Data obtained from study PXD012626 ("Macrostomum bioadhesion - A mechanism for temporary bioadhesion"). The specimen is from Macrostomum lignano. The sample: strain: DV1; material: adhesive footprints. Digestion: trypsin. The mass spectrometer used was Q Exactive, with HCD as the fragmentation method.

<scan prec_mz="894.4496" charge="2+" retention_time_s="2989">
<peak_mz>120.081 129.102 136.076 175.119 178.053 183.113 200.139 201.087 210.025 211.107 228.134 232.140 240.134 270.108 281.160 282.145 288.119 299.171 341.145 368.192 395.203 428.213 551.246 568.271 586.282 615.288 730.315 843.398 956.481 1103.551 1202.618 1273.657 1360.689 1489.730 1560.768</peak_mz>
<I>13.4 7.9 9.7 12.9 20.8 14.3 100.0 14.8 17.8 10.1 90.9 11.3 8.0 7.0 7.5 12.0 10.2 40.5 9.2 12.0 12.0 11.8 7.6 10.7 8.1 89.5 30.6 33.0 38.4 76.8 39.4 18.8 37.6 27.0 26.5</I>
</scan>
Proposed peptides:
1. NLAESAVFLLDGYYGR	0.99
PTMs: none
Elemental formula: C82H122N20O25
Calculated mass: 1786.8890 Da
Share of listed intensity explained: 89%
Neutral mass: 1786.885 Da
Stretches of unproven order: N1-L2, G12-Y13
Explained peaks: 175.119 = y1; 232.140 = y2; 395.203 = y3; 615.288 = y5; 730.315 = y6; 843.398 = y7; 956.481 = y8; 1103.551 = y9; 1202.618 = y10; 1273.657 = y11; 1360.689 = y12; 1489.730 = y13; 1560.768 = y14; 228.134 = b2; 299.171 = b3; 428.213 = b4; 586.282 = b6; 211.107 = b2-17; 281.160 = b3-18; 282.145 = b3-17; 568.271 = b6-18; 200.139 = a2; 201.087 = int(AE); 270.108 = int(AES-18); 288.119 = int(AES); 120.081 = Imm-F; 136.076 = Imm-Y